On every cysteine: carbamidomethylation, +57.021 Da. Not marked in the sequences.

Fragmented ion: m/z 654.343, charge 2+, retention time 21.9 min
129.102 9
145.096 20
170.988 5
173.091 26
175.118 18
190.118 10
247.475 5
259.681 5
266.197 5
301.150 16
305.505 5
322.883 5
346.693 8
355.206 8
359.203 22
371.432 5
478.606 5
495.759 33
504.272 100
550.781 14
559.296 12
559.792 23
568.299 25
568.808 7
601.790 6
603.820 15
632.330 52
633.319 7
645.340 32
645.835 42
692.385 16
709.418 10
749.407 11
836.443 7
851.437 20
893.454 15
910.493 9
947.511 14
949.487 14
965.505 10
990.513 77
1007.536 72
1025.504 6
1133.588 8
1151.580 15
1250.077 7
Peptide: TAQPGSGPPRPSR (0.99)
Formula: C54H90N20O18 | Calculated monoisotopic mass: 1306.6742 Da | Intensity explained: 74% | Bond coverage: 7 of 12 | Protein match: Monocarboxylate transporter 4 (SLC16A3, O15427) | Protein's organism: Homo sapiens | Neutral mass: 1306.671 Da | Order not fixed by the main ion series: G5-G7, P8-R10, P11-S12
Fragment ions:
- 145.096: a2
- 173.091: b2
- 175.118: y1
- 301.150: b3
- 346.693: y6-NH3++
- 355.206: y6++
- 359.203: y3
- 495.759: y10-NH3++
- 504.272: y10++
- 559.296: y11-H2O++
- 559.792: y11-NH3++
- 568.299: y11++
- 603.820: y12++
- 645.340: precursor-H2O++
- 645.835: precursor-NH3++
- 692.385: y6-NH3
- 709.418: y6
- 749.407: y7-NH3
- 836.443: y8-NH3
- 893.454: y9-NH3
- 910.493: y9
- 949.487: b10
- 990.513: y10-NH3
- 1007.536: y10

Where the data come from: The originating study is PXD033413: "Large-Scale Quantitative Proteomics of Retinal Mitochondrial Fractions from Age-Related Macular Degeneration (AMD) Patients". The material is from Homo sapiens. The sample: material: retinal pigment epithelium, organelle-enriched fraction; clinical group: early AMD (Minnesota Grading System stage 2). Digested with trypsin. The instrument was Orbitrap Fusion Lumos.